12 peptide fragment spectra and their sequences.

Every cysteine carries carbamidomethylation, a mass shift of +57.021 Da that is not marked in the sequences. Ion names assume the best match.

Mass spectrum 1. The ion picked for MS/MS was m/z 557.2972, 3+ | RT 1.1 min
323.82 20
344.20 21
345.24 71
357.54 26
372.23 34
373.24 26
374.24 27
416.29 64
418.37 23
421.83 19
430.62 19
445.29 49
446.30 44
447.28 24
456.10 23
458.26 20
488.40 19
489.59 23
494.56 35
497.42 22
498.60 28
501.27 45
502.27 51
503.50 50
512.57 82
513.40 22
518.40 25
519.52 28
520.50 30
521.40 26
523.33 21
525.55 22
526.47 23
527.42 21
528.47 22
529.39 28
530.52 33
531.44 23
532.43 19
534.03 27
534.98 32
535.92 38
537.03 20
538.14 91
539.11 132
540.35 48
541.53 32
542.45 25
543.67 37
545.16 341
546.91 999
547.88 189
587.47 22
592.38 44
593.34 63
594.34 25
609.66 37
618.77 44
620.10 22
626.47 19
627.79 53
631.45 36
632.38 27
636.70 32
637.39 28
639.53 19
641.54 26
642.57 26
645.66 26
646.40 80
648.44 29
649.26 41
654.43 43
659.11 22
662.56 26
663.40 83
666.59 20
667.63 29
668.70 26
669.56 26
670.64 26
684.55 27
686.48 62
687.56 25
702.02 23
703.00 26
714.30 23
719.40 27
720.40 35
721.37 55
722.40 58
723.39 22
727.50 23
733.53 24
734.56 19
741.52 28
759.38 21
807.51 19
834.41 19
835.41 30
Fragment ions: 345.24 -> y3+ +GLR | 416.29 -> y4+ +A | 545.16 -> y5+ +E | 646.40 -> y6+ +T | 512.57 -> b9++ | 663.40 -> b12++ +TEA
Candidate sequences:
1) EIGHYPITLTEAGLR | almost certain

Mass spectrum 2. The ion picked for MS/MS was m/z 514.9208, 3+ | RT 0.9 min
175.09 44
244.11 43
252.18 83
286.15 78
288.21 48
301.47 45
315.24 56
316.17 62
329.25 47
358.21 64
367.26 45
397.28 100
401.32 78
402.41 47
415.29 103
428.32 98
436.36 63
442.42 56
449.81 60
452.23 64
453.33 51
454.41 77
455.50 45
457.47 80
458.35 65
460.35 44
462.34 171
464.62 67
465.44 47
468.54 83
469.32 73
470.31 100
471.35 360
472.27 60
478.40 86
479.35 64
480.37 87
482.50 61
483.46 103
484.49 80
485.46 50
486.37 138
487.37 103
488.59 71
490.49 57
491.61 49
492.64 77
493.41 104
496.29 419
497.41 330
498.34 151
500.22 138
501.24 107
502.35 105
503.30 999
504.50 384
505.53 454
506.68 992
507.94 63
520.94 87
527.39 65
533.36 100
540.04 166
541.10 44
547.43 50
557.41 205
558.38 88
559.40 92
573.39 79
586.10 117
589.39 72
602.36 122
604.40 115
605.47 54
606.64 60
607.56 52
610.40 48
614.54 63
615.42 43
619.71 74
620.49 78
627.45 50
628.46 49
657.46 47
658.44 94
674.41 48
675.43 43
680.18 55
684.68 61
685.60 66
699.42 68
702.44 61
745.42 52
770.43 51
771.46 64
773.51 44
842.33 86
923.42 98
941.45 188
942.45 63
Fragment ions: 175.09 -> y1+ +R | 503.30 -> y4+ +PCA | 252.18 -> y4++ | 602.36 -> y5+ +V | 493.41 -> y9++ | 842.33 -> b8+ | 941.45 -> b9+ +V | 471.35 -> b9++ | 520.94 -> b10++ +V | 462.34 -> b9-H2O++ | 942.45 -> b9+ 13C
Candidate sequences:
1) ELEGEGLNVVPCAR | almost certain

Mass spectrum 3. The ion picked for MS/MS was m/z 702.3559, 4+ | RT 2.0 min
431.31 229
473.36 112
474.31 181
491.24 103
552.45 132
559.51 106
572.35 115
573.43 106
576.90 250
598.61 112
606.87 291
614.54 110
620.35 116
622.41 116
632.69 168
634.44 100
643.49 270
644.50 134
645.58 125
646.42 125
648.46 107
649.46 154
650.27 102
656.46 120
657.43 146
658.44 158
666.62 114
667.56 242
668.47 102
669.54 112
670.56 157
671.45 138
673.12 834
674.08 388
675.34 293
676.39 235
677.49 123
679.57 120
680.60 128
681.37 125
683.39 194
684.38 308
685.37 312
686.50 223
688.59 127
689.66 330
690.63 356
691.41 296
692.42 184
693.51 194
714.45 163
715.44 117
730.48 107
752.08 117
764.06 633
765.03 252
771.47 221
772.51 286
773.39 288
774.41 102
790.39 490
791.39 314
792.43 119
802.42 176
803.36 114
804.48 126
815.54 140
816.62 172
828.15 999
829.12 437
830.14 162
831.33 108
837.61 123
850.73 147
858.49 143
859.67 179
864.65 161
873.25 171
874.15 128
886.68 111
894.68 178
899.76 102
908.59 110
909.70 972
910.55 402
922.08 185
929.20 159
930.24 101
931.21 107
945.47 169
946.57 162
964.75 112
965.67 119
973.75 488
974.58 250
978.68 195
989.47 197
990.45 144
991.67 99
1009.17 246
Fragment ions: 690.63 -> y12++ | 764.06 -> y13++ +F | 828.15 -> y14++ +Q | 909.70 -> y15++ +Y | 973.75 -> y16++ +Q | 491.24 -> b4+ | 620.35 -> b5+ +E | 790.39 -> b7+ +AV | 989.47 -> b9+ +AQ | 714.45 -> b12++ +YQF | 990.45 -> b9+ 13C
Candidate sequences:
1) TQNFEAVAQYQFDFGLRPSIAYLK | almost certain

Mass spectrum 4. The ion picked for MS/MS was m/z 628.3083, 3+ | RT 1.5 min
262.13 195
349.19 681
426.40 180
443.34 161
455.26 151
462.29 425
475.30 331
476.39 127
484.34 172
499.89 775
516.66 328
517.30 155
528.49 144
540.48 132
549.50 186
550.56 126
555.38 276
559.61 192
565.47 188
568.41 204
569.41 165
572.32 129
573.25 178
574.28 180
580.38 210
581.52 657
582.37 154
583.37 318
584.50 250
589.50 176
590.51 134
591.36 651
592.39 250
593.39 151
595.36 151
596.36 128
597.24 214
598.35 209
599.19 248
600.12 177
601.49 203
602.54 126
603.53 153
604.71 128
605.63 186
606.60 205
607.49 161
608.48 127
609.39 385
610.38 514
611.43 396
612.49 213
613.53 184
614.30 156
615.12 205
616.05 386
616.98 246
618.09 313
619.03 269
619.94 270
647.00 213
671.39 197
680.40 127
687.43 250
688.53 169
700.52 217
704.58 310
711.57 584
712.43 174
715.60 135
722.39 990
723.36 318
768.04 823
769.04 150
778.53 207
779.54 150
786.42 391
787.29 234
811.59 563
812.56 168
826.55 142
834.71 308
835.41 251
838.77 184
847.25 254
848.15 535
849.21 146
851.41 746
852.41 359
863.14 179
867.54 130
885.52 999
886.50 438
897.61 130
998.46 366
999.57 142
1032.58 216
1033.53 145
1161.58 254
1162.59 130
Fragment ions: 262.13 -> y2+ +DK | 349.19 -> y3+ +S | 462.29 -> y4+ +L | 591.36 -> y5+ +E | 722.39 -> y6+ +M | 851.41 -> y7+ +E | 426.40 -> y7++ | 998.46 -> y8+ +F | 499.89 -> y8++ | 549.50 -> y9++ +V | 778.53 -> y13++ | 475.30 -> b4+ | 572.32 -> b5+ +P | 671.39 -> b6+ +V | 786.42 -> b7+ +D | 885.52 -> b8+ +V | 443.34 -> b8++ | 1032.58 -> b9+ +F | 516.66 -> b9++ | 1161.58 -> b10+ +E | 581.52 -> b10++ | 647.00 -> b11++ +M | 711.57 -> b12++ +E | 768.04 -> b13++ +L | 811.59 -> b14++ +S | 574.28 -> y5-NH3+ | 867.54 -> b8-H2O+ | 476.39 -> b4+ 13C | 592.39 -> y5+ 13C | 723.36 -> y6+ 13C | 787.29 -> b7+ 13C | 852.41 -> y7+ 13C | 886.50 -> b8+ 13C | 999.57 -> y8+ 13C | 1033.53 -> b9+ 13C | 1162.59 -> b10+ 13C
Candidate sequences:
1) TIIM[Oxidation]PVDVFEMELSDK | almost certain

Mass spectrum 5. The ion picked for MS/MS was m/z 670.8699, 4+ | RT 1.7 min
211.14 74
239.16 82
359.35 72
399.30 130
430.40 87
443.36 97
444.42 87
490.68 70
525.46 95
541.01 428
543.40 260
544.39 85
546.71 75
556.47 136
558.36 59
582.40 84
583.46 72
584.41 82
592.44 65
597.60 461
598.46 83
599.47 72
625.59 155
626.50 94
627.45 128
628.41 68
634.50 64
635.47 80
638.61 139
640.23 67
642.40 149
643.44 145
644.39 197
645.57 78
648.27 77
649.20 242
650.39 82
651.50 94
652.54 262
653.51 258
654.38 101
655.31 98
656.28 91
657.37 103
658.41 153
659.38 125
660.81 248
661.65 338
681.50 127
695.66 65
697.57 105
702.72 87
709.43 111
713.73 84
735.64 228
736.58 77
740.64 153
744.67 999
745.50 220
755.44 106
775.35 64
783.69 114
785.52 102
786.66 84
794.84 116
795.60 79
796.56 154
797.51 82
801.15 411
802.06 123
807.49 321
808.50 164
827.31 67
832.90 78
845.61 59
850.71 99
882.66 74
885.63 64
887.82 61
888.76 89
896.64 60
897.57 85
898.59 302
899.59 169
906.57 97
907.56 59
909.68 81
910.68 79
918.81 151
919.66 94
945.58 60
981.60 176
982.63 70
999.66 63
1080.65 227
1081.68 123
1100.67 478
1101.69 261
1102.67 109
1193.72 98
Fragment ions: 359.35 -> y3+ +PDK | 543.40 -> y5+ +PS | 644.39 -> y6+ +T | 807.49 -> y7+ +Y | 906.57 -> y8+ +V | 744.67 -> y13++ | 801.15 -> y14++ +L | 850.71 -> y15++ +V | 525.46 -> b6+ | 709.43 -> b8+ +IA | 796.56 -> b9+ +S | 981.60 -> b11+ +GQ | 1080.65 -> b12+ +V | 541.01 -> b12++ | 1193.72 -> b13+ +L | 597.60 -> b13++ | 681.50 -> a8+ | 544.39 -> y5+ 13C | 645.57 -> y6+ 13C | 797.51 -> b9+ 13C | 808.50 -> y7+ 13C | 907.56 -> y8+ 13C | 982.63 -> b11+ 13C | 1081.68 -> b12+ 13C
Candidate sequences:
1) AILGGLIASGQVLPGQIWVYTPSPDK | almost certain

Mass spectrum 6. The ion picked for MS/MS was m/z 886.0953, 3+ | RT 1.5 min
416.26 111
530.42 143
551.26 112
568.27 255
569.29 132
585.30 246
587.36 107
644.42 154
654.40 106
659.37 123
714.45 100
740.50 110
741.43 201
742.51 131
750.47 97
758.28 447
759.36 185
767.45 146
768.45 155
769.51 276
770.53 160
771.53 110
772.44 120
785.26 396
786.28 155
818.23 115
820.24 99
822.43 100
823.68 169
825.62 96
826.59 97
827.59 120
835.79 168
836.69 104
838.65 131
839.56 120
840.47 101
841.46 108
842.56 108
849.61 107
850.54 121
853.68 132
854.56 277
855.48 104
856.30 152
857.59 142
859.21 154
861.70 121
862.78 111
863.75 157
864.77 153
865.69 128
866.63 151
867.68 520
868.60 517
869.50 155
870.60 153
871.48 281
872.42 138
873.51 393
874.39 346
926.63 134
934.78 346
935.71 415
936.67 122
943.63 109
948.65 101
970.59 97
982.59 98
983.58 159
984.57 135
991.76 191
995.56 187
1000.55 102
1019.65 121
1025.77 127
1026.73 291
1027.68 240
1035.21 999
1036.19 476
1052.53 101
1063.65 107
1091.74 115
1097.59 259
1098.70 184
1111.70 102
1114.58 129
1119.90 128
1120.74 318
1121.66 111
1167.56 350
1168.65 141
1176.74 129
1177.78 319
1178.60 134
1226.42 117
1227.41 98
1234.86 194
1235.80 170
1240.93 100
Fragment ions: 416.26 -> y3+ +LQR | 530.42 -> y4+ +N | 644.42 -> y5+ +N | 758.28 -> y6+ +N | 871.48 -> y7+ +I | 1000.55 -> y8+ +E | 1114.58 -> y9+ +N | 585.30 -> b6+ | 785.26 -> b8+ +SI | 856.30 -> b9+ +A | 1120.74 -> b22++ | 1177.78 -> b23++ +L | 759.36 -> y6+ 13C | 872.42 -> y7+ 13C
Candidate sequences:
1) NANDGISIAQTAEGSLNEINNNLQR | almost certain

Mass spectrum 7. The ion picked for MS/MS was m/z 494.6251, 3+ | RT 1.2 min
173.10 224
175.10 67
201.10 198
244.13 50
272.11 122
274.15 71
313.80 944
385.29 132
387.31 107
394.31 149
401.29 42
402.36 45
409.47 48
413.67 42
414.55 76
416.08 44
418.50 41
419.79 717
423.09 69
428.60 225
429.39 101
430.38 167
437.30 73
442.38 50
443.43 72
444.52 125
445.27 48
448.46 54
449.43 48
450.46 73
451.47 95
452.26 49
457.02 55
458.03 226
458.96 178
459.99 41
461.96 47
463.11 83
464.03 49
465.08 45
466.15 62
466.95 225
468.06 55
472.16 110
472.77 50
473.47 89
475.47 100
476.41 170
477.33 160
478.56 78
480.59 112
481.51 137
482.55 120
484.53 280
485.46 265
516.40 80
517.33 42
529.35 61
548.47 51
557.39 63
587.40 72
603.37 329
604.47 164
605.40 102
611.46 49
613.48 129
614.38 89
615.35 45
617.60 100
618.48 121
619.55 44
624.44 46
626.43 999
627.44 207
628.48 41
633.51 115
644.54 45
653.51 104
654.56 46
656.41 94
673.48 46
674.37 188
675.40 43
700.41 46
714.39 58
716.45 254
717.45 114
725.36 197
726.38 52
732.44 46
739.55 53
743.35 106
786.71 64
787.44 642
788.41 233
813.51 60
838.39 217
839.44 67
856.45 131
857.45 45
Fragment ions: 175.10 -> y1+ +R | 274.15 -> y2+ +V | 387.31 -> y3+ +L | 529.35 -> y5+ +AA | 626.43 -> y6+ +P | 313.80 -> y6++ | 463.11 -> y9++ +VSI | 201.10 -> b2+ +VT | 656.41 -> b6+ | 743.35 -> b7+ +S | 856.45 -> b8+ +I | 428.60 -> b8++ | 419.79 -> b8-H2O++ | 173.10 -> a2+ | 458.03 -> b4+ or y4+ | 627.44 -> y6+ 13C | 857.45 -> b8+ 13C
Candidate sequences:
1) VTQEVVSIPAALVR | almost certain

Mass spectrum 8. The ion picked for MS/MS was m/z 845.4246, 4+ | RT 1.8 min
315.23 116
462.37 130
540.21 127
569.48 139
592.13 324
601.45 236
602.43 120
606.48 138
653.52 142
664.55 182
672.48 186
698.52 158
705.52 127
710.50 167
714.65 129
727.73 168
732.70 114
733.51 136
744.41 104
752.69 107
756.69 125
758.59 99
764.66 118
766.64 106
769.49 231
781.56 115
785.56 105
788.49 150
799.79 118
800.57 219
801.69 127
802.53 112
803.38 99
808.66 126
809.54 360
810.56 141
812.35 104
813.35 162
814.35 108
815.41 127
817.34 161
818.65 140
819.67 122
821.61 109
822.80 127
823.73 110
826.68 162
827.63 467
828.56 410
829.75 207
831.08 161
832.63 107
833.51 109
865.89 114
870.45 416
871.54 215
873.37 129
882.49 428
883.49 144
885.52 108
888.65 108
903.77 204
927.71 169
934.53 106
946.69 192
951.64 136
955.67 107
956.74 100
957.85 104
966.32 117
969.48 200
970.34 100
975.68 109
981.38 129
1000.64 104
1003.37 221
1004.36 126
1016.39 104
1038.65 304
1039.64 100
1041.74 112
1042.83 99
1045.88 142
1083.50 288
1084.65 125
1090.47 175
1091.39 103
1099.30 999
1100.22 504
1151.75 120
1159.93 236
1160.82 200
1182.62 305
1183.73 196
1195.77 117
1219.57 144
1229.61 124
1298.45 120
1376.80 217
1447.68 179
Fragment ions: 769.49 -> y6+ | 870.45 -> y7+ +T | 1099.30 -> y19++ | 1182.62 -> b12+ | 733.51 -> b15++ +PVS | 969.48 -> y8+ or b10+ | 1083.50 -> y9+ or b11+ | 871.54 -> y7+ 13C | 1183.73 -> b12+ 13C
Candidate sequences:
1) AVVEGLEGTLNVPVSDTVNWTNNVTYMLQSK | highly likely

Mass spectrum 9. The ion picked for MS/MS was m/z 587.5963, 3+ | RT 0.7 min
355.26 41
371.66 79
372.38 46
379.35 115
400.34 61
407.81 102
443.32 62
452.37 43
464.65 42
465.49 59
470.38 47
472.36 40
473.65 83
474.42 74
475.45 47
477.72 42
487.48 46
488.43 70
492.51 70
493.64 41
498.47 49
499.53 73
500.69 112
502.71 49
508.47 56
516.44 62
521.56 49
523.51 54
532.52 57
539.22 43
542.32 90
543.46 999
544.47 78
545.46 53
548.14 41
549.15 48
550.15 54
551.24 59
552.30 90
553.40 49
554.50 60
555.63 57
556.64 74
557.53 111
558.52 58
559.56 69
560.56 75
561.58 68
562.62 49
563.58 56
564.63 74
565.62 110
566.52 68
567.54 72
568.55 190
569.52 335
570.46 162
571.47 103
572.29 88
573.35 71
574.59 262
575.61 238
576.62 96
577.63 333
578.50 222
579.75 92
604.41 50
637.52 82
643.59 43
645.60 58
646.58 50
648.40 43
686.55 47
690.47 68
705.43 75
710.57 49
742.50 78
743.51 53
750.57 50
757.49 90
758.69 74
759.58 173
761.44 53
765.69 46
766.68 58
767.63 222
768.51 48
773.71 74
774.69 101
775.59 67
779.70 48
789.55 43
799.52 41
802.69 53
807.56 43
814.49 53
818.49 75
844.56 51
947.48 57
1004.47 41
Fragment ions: 757.49 -> y6+ | 379.35 -> y6++ | 407.81 -> y7++ +G | 500.69 -> y9++ +DA | 557.53 -> y10++ +L | 637.52 -> y11++ +C | 761.44 -> b7+ | 947.48 -> b9+ +DA | 1004.47 -> b10+ +G | 542.32 -> b11-H2O++
Candidate sequences:
1) TTDGLCLDAGPDQQNR | highly likely

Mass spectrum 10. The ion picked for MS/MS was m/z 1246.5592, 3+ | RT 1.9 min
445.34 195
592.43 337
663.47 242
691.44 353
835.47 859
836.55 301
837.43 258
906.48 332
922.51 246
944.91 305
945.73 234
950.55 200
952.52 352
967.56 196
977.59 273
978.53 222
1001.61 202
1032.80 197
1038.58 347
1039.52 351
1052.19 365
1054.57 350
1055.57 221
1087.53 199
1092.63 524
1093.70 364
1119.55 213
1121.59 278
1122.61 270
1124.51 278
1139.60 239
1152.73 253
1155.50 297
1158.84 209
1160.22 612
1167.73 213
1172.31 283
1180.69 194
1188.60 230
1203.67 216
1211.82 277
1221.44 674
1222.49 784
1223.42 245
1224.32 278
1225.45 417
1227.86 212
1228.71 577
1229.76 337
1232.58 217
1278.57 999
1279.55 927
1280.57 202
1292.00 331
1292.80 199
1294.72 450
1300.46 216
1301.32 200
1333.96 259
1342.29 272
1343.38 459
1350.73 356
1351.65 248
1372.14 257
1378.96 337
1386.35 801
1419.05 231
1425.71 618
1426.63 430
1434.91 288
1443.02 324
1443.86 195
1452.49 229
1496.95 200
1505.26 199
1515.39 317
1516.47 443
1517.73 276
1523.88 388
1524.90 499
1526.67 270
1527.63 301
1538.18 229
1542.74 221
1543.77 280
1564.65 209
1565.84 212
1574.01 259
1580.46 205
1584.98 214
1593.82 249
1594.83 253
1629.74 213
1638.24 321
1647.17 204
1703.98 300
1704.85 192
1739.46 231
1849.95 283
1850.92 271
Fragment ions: 445.34 -> y4+ | 592.43 -> y5+ +F | 663.47 -> y6+ +A | 835.47 -> y8+ +GD | 906.48 -> y9+ +A | 1294.72 -> y13+ | 1542.74 -> y15+ +TF | 1124.51 -> y21++ | 1300.46 -> y24++ +TYS | 1350.73 -> y25++ +T | 1386.35 -> y26++ +A | 1443.02 -> y27++ +L | 691.44 -> b6+ | 967.56 -> b8+ +YL | 1038.58 -> b9+ +A | 1139.60 -> b10+ +T | 1222.49 -> b21++ | 1452.49 -> b26++ | 1538.18 -> b28++ +GD | 1574.01 -> b29++ +A | 1647.17 -> b30++ +F | 1703.98 -> b31++ +I | 1739.46 -> b32++ +A | 950.55 -> b8-NH3+ | 1121.59 -> b10-H2O+ | 1638.24 -> y30++ or b30-H2O++ | 836.55 -> y8+ 13C
Candidate sequences:
1) YDANNIYLATTYSETLNM[Oxidation]TTFGEDSAGDAFIANK | almost certain

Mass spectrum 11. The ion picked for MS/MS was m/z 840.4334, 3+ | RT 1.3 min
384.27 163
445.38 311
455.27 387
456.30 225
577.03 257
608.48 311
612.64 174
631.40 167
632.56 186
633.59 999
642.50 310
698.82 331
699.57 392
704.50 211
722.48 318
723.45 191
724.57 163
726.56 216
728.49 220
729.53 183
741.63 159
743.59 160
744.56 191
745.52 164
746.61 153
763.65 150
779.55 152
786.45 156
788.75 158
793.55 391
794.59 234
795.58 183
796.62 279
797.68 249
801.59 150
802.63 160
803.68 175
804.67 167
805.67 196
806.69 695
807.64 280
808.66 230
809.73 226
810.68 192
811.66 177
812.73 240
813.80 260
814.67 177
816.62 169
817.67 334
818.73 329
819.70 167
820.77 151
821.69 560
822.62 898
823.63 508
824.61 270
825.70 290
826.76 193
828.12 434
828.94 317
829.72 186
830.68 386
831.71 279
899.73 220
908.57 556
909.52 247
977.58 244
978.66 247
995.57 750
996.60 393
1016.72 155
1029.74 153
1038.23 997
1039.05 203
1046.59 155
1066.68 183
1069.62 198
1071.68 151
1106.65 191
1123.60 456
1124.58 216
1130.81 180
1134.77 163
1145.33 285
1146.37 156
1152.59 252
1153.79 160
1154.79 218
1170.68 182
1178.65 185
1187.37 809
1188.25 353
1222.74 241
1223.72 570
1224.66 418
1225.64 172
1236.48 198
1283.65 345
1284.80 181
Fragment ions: 445.38 -> y4+ | 608.48 -> y5+ +Y | 722.48 -> y6+ +N | 793.55 -> y7+ +A | 908.57 -> y8+ +D | 995.57 -> y9+ +S | 1123.60 -> y10+ +Q | 1069.62 -> b11+ | 1170.68 -> b12+ +T | 642.50 -> b13++ +L | 698.82 -> b14++ +L | 806.69 -> b16++ +QS | 899.73 -> b18++ +DA | 1038.23 -> b20++ +NY | 1130.81 -> b22++ +GQ | 1187.37 -> b23++ +I | 704.50 -> y6-H2O+ | 977.58 -> y9-H2O+ | 633.59 -> b13-H2O++ | 723.45 -> y6+ 13C | 794.59 -> y7+ 13C | 909.52 -> y8+ 13C | 996.60 -> y9+ 13C | 1124.58 -> y10+ 13C
Candidate sequences:
1) LVGTVNAGEEVTLLQSDANYGQIK | highly likely

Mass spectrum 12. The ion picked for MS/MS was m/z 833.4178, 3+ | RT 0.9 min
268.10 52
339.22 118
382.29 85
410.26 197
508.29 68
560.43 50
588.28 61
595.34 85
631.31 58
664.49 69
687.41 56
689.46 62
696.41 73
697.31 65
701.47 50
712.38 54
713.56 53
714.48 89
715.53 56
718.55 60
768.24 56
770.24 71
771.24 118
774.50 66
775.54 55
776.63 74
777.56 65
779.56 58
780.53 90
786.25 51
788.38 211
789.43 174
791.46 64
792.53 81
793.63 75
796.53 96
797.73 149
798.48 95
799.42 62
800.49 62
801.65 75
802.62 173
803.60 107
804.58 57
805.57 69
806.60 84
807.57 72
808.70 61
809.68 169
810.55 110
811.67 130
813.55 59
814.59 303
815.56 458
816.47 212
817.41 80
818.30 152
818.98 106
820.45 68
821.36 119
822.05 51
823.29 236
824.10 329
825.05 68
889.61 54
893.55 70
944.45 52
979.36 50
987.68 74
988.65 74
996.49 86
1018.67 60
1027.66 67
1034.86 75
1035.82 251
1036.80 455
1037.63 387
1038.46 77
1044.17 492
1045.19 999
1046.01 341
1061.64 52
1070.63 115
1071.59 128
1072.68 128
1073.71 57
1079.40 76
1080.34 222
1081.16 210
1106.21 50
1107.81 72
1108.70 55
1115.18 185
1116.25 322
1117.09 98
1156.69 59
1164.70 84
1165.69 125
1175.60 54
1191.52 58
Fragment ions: 508.29 -> y4+ | 595.34 -> y5+ +S | 696.41 -> y6+ +T | 1061.64 -> y9+ +DIH | 1175.60 -> y10+ +N | 1045.19 -> y20++ | 1116.25 -> y22++ +AA | 1165.69 -> y23++ +V | 268.10 -> b3+ +APV | 339.22 -> b4+ +A | 410.26 -> b5+ +A | 1071.59 -> y21-H2O++ | 791.46 -> b9-H2O+ | 382.29 -> a5+ | 996.49 -> y19++ or b21++ | 1080.34 -> b12+ or y21++
Candidate sequences:
1) APVAAPSQSVATGSVNDIHTSPYTK | almost certain

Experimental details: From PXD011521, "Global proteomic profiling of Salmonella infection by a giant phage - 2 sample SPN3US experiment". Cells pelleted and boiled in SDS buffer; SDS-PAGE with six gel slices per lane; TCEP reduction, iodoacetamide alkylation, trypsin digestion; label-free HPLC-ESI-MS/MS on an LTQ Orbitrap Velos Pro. Proteins were subjected to digestion with trypsin. The measurements were made on LTQ Orbitrap Velos. Fragment tolerance: 0.5 m/z.